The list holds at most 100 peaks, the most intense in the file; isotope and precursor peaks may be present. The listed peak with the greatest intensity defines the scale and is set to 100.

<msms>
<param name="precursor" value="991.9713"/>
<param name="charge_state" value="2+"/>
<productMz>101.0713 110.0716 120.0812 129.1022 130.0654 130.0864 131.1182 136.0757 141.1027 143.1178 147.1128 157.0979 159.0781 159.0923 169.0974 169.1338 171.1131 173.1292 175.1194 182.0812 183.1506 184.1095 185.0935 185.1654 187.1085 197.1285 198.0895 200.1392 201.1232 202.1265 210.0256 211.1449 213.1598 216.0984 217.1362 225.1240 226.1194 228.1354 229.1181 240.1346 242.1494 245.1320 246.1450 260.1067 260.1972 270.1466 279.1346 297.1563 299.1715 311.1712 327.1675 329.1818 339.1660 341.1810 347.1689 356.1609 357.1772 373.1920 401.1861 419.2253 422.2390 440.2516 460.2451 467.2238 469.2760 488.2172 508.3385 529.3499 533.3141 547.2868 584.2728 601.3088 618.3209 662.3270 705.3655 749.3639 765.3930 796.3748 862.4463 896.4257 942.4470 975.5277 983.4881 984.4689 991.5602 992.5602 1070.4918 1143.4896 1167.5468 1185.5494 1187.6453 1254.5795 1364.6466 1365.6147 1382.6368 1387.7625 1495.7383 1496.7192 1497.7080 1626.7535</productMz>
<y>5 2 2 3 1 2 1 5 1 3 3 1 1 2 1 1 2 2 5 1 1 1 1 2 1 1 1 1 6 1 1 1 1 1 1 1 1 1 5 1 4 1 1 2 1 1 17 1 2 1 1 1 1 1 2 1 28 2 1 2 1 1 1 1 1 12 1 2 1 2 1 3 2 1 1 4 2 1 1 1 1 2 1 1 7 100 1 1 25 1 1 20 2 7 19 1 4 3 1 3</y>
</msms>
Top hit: DIQMIQSPSSMFASLGDR, 99%
Modified residues: none
Theoretical neutral mass: 1981.9237 Da
Error: +2.2 ppm
Bond coverage: 14 of 17
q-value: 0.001
Peptide ends: one end was not made by the enzyme
Residues whose order the peaks leave open: D1-I2, G16-D17
Fragment assignments: 101.0713 (immonium Q), 120.0812 (immonium F), 143.1178 (LG-28 internal), 157.0979 (SP-28 internal), 159.0781 (AS internal), 171.1131 (LG internal), 175.1194 (y1), 185.0935 (SP internal), 198.0895 (QS-18 internal), 201.1232 (a2), 202.1265 (a2+i), 216.0984 (QS internal), 217.1362 (MI-28 internal), 229.1181 (b2), 242.1494 (IQ internal), 245.1320 (MI internal), 260.1067 (QM internal), 329.1818 (a3), 339.1660 (b3-18), 347.1689 (y3), 357.1772 (b3), 373.1920 (IQM internal), 460.2451 (y4), 488.2172 (b4), 547.2868 (y5), 584.2728 (y11(2+)), 601.3088 (b5), 618.3209 (y6), 765.3930 (y7), 896.4257 (y8), 1070.4918 (y10), 1167.5468 (y11), 1254.5795 (y12), 1364.6466 (y13-18), 1365.6147 (b12), 1382.6368 (y13), 1495.7383 (y14), 1626.7535 (y15)

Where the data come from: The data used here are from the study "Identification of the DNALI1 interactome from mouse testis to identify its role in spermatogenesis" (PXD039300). Organism(s): Mus musculus. The sample: material: testis; genotype: wild type; treatment: anti-DNALI1 immunoprecipitation; extract: anti-DNALI1 immunoprecipitate; method: Orbitrap Fusion HCD DDA. Digestion was done with trypsin. Where isotope peaks gave a fragment's charge, it was converted to its singly charged m/z.